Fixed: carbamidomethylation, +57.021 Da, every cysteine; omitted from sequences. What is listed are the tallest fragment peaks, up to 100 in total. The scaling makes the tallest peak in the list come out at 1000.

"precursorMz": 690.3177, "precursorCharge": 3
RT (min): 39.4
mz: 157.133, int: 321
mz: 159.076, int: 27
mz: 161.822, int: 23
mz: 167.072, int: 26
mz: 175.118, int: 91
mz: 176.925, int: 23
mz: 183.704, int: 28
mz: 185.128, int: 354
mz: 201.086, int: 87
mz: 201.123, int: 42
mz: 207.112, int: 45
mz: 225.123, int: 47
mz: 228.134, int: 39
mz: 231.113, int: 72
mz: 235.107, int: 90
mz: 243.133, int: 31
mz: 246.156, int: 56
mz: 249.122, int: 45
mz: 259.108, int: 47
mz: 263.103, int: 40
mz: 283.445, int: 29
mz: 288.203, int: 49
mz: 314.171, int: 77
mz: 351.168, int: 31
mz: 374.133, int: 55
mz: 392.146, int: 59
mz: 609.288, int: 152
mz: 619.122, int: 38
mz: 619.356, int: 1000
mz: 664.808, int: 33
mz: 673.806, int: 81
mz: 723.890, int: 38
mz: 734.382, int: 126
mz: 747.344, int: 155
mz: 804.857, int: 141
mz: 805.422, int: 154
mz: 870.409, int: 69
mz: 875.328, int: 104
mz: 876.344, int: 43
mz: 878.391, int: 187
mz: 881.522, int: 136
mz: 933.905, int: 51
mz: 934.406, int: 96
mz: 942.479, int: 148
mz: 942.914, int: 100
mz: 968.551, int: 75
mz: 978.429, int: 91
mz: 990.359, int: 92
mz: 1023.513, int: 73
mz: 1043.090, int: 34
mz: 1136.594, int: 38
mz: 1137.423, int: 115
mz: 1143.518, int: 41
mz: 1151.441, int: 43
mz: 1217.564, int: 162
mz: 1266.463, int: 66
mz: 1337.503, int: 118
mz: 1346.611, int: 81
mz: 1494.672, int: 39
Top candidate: LAEFDFEGW(diox)HADPYIAR (probable, 90%)
Mods: dioxidation on W9; Monoisotopic mass: 2067.9327 Da; Mass error: -0.7 ppm; Cleavages seen: 13 of 16; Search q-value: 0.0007; Organism: Flavobacterium johnsoniae; Neutral mass: 2067.931 Da; Order not fixed by the main ion series: G8-W9, P13-I15
Fragment assignments: 157.13 a2 | 175.12 y1 | 185.13 b2 | 201.09 internal AE | 235.11 internal FD-CO | 246.16 y2 | 263.10 internal FD | 314.17 b3 | 374.13 internal EFD-H2O | 392.15 internal EFD | 609.29 y10++ | 619.36 y5 | 664.81 y11-H2O++ | 673.81 y11++ | 734.38 y6 | 747.34 y12++ | 804.86 y13++ | 805.42 y7 | 878.39 y14++ | 933.91 y15-H2O++ | 934.41 y15-NH3++ | 942.48 y8 | 942.91 y15++ | 978.43 y16++ | 1143.52 y9-NH3 | 1217.56 y10 | 1346.61 y11

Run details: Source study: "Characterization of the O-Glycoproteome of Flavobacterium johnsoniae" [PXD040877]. In terms of species, the sample is from Flavobacterium johnsoniae UW101. Recorded for this sample: strain: UW101; extract: SDS-PAGE gel bands, trypsin digest. Protein cleavage by trypsin. Instrument of acquisition: Orbitrap Fusion Lumos.